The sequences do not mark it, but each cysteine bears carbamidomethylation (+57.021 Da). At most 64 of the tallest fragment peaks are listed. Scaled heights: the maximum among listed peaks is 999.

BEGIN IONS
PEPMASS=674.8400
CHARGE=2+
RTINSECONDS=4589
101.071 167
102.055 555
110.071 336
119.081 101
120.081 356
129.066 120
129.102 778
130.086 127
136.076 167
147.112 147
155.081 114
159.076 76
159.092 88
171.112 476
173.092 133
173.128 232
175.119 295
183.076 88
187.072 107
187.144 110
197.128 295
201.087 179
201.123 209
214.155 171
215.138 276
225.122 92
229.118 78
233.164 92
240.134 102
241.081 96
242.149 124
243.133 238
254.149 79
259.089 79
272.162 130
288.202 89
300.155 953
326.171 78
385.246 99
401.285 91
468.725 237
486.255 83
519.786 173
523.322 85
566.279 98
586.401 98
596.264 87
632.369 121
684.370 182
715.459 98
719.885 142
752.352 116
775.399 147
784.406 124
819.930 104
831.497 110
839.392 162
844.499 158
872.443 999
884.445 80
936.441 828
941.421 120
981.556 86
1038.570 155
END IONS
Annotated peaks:
872.443 y7-CH4SO
300.155 b3
936.441 y7
102.055 imm E
171.112 b2
175.119 y1
468.725 y7++
839.392 y6
272.162 a3
752.352 y5
566.279 y4
159.092 imm W
First choice: LGELPSWIM[Oxidation]MR
ID confidence: about even
Alternative assignments: LGELPSWIMM[Oxidation]R [about even]
Localization is not certain.
Protein: ATP synthase F(0) complex subunit f, mitochondrial (Atp5mf, P56135)
Protein positions: 17-27
Measured neutral mass: 1347.665 Da

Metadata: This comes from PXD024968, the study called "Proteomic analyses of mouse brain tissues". organism=Mus musculus. The sample was digested using trypsin. For these measurements the instrument was Q Exactive HF and fragmentation was done by HCD.